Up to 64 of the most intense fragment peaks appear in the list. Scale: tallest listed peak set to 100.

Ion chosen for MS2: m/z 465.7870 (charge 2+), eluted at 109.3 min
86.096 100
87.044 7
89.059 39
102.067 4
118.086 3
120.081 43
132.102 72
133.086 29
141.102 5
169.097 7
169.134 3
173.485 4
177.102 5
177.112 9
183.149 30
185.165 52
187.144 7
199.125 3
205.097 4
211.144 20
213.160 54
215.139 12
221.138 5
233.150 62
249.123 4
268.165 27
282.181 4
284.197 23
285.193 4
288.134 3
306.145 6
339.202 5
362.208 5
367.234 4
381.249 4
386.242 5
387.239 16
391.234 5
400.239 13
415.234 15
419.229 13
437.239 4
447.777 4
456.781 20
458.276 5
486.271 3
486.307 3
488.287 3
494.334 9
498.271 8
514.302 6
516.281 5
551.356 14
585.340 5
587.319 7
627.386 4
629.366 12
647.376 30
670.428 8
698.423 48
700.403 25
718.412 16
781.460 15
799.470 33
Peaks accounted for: 132.102 is y(1), 233.150 is y(2), 437.239 is y(4), 647.376 is y(6), 718.412 is y(7), 213.160 is b(2), 284.197 is b(3), 381.249 is b(4), 494.334 is b(5), 551.356 is b(6), 698.423 is b(7), 799.470 is b(8), 215.139 is y(2)-18, 362.208 is y(3)-18, 419.229 is y(4)-18, 629.366 is y(6)-18, 700.403 is y(7)-18, 781.460 is b(8)-18, 185.165 is a(2), 670.428 is a(7), 456.781 is precursor-18^2+, 141.102 is internal AP-28, 169.097 is internal AP, 177.102 is internal GF-28, 183.149 is internal PL-28, 205.097 is internal GF, 211.144 is internal PL, 249.123 is internal FT, 268.165 is internal PLG, 282.181 is internal LAP, 288.134 is internal GFT-18, 306.145 is internal GFT, 339.202 is internal APLG, 415.234 is internal PLGF, 516.281 is internal PLGFT, 86.096 is imm L/I, 120.081 is imm F
Candidates, best first:
* VLAPLGFTL | very strong
Modified residues: none; Chemical formula: C46H75N9O11; Precursor mass error: +0.9 ppm; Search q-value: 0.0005; Taxon: Homo sapiens; Residues whose order the peaks leave open: V1-L2

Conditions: The specimen is from Homo sapiens. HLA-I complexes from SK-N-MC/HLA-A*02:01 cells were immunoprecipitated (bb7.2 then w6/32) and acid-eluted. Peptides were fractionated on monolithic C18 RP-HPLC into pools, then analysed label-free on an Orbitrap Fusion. Conditions of this sample: run type: fraction series; strain: SK-N-MC expressing HLA-A*02:01; material: cells; health: Ewing sarcoma; treatment: interferon gamma; dose: 100 IU/mL; time: 24 h; extract: HLA class I peptides (bb7.2 immunoprecipitation); fraction: 10. The peptides under study were measured in the absence of a protease digestion step. Fragment spectra were generated by HCD and measured on Orbitrap Fusion.